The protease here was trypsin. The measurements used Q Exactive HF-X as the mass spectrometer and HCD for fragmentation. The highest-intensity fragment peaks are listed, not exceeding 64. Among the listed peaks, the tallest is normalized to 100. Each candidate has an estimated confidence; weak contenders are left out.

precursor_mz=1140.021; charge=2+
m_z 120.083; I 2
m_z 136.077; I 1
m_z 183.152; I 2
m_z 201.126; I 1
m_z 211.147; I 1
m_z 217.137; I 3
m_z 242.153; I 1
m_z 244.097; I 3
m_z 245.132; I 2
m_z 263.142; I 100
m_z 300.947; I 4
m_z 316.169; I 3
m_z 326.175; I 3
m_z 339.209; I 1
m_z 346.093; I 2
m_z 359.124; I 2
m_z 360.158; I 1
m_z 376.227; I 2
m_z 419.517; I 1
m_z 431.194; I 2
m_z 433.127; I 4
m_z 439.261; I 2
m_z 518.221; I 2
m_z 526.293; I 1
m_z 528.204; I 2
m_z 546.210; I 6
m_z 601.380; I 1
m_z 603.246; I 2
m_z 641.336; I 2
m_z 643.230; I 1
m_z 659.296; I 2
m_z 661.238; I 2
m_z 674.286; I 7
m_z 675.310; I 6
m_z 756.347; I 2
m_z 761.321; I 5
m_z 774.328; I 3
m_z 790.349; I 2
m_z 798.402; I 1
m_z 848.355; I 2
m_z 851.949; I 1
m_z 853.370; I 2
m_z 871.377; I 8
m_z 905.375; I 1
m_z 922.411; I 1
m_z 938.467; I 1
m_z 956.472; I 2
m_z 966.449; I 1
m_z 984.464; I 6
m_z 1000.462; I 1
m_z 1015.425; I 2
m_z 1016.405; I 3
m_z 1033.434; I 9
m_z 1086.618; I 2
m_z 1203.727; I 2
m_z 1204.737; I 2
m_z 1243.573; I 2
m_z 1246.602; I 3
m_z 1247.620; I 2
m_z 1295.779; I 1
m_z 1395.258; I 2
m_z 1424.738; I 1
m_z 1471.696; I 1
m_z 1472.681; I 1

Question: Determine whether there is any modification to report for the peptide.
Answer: No, nothing to report.

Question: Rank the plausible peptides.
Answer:
  NEDPFASSGQPIDISDDDLPF | 99%

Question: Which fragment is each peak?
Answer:
- F immonium, 120.083
- int. PI-CO, 183.152
- int. IS, 201.126
- int. PI, 211.147
- b(2), 244.097
- y(2)-H2O, 245.132
- y(2), 263.142
- int. PFA, 316.169
- int. PID, 326.175
- int. QPI, 339.209
- int. DDD, 346.093
- b(3), 359.124
- int. DPF, 360.158
- y(3), 376.227
- int. SDDD, 433.127
- int. PIDI, 439.261
- int. PIDIS, 526.293
- b(5), 603.246
- b(6), 674.286
- b(7), 761.321
- b(8), 848.355
- b(9), 905.375
- b(10)-H2O, 1015.425
- b(10)-NH3, 1016.405
- b(10), 1033.434
- b(12), 1243.573
- y(11), 1246.602
- b(14), 1471.696

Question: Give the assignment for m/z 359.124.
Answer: Peak at m/z 359.124, assigned b(3): the first 3 residues (NED), charge 1+.